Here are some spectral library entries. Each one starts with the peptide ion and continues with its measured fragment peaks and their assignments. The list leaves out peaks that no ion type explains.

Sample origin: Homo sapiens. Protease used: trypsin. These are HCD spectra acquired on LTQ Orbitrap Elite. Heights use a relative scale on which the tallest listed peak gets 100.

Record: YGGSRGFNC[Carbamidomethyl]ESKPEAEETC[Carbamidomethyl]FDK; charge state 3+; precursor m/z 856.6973
[1225.501 100.0] y10
[129.102 92.5] y1-H2O
[1128.450 49.2] b10
[1215.484 33.9] b11
[1343.578 31.3] b12
[999.405 28.4] b9
[613.256 26.3] y10++
[216.134 22.8] internal SK
[136.075 22.3] imm Y
[839.377 15.3] b8
[1100.453 13.8] a10
[147.112 13.7] y1
[670.283 13.1] y5
[569.235 11.5] y4
[799.321 11.3] y6
[1187.486 11.0] a11
[262.139 10.4] y2
[851.027 10.0] precursor-NH3+++
[130.086 9.6] y1-NH3
[409.207 9.1] y3
[227.102 8.9] internal PE
[120.080 8.8] imm F
[1197.475 8.3] b11-H2O
[928.358 7.8] y7
[133.043 7.3] imm C(cam)
[427.180 7.3] internal PEAE
[720.813 7.2] b13++
[298.139 7.1] internal PEA
[198.123 6.8] internal SK-H2O
[199.108 6.8] internal PE-CO
[556.221 6.5] b10-NH3++
[1207.476 6.4] y10-H2O
[672.295 5.5] b12++
[677.303 5.3] y11++
[521.246 5.2] b5
[725.339 4.8] b7
[949.903 4.7] b17++
[1111.431 4.7] b10-NH3
[564.728 4.4] b10++
[1211.495 4.4] b21++
[262.084 4.3] internal TC[Carbamidomethyl]
[885.387 3.9] b16++
[785.342 3.9] b14++
[711.809 3.8] b13-H2O++
[657.275 3.6] internal PEAEET
[991.417 3.6] b18-H2O++
[982.383 3.3] b9-NH3
[663.289 3.2] b12-H2O++
Confidence: almost certain

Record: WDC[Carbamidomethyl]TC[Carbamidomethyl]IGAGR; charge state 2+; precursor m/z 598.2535
[159.091 100.0] imm W
[1009.418 99.5] y9
[894.391 84.8] y8
[360.199 67.6] y4
[734.360 60.6] y7
[633.314 52.7] y6
[473.283 29.3] y5
[133.043 23.7] imm C(cam)
[175.118 16.7] y1
[232.140 11.9] y2
[302.112 10.7] b2
[589.736 9.4] precursor-NH3++
[462.144 7.0] b3
[262.085 6.9] internal C[Carbamidomethyl]T
[303.178 6.7] y3
[422.116 6.4] internal C[Carbamidomethyl]TC[Carbamidomethyl]
[234.090 6.0] internal C[Carbamidomethyl]T-CO
[616.282 5.8] y6-NH3
[343.169 3.6] y4-NH3
[447.699 3.6] y8++
[215.113 3.6] y2-NH3
[404.108 3.5] internal C[Carbamidomethyl]TC[Carbamidomethyl]-H2O
Confidence: almost certain

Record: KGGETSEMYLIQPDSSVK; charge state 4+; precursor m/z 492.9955
[632.325 100.0] y6
[136.075 65.0] imm Y
[820.346 29.9] b8
[983.410 28.0] b9
[743.360 27.4] y7-NH3
[689.310 27.2] b7
[420.245 22.5] y4
[316.665 17.0] y6++
[267.116 15.0] internal MY-CO
[1096.492 14.1] b10
[542.258 14.0] b6-H2O
[295.111 13.9] internal MY
[129.102 13.6] y1-H2O
[249.160 13.4] internal YL-CO
[560.268 13.1] b6
[535.272 12.8] y5
[473.238 12.4] b5
[277.154 12.0] internal YL
[455.223 11.9] b5-H2O
[873.469 11.1] y8
[147.113 11.1] y1
[408.195 11.1] internal MYL
[372.189 10.1] b4
[965.400 9.8] b9-H2O
[300.119 9.2] internal PDS
[387.152 9.0] internal PDSS
[671.297 8.1] b7-H2O
[802.340 7.7] b8-H2O
[213.087 6.8] internal PD
[742.367 6.7] y7-H2O
[242.150 6.4] internal IQ
[760.382 6.4] y7
[199.071 6.1] internal SE-H2O
[614.309 6.1] y6-H2O
[333.212 6.0] y3
[371.689 5.6] y7-H2O++
[185.092 5.4] internal PD-CO
[130.086 5.1] y1-NH3
[246.180 4.6] y2
[986.540 3.9] y9
[406.143 3.6] internal EMY-H2O
[217.082 3.5] internal SE
[955.423 3.4] a9
[424.152 3.3] internal EMY
[537.237 3.2] internal EMYL
[261.090 3.0] internal EM
[233.097 2.9] internal EM-CO
[348.122 2.9] internal SEM
Confidence: almost certain

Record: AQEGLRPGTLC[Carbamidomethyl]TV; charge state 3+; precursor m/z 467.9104
[200.103 100.0] b2
[133.043 75.9] imm C(cam)
[183.076 74.8] b2-NH3
[219.134 56.0] y2
[910.471 31.3] b9
[655.347 21.4] b6
[1023.556 19.5] b10
[455.738 19.0] b9++
[995.559 18.8] a10
[892.460 14.5] b9-H2O
[329.146 12.2] b3
[201.124 10.8] y2-H2O
[256.127 10.3] internal PGT
[447.233 8.9] b9-NH3++
[172.107 8.3] a2
Confidence: almost certain

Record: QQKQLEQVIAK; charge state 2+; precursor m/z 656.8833
[129.102 100.0] y1-H2O
[647.878 96.6] precursor-H2O++
[218.150 70.0] y2
[147.113 41.2] y1
[1056.642 39.7] y9
[800.485 37.3] y7
[928.550 31.8] y8
[331.234 26.7] y3
[130.087 19.9] y1-NH3
[1077.601 17.9] b9-H2O
[964.531 17.6] b8-H2O
[528.823 17.1] y9++
[240.098 16.9] b2-NH3
[965.503 16.6] b8-NH3
[866.444 16.0] b7-NH3
[687.399 15.8] y6
[200.139 14.9] y2-H2O
[482.762 14.1] b8-H2O++
[239.112 14.0] b2-H2O
[496.250 13.2] b4-NH3
[257.123 12.9] b2
[430.301 12.9] y4
[911.520 11.6] y8-NH3
[865.457 11.5] b7-H2O
[609.333 10.9] b5-NH3
[433.720 10.8] b7-NH3++
[558.357 10.4] y5
[433.230 9.9] b7-H2O++
[910.531 9.9] y8-H2O
[738.377 9.0] b6-NH3
[371.193 8.4] internal QLE
Confidence: almost certain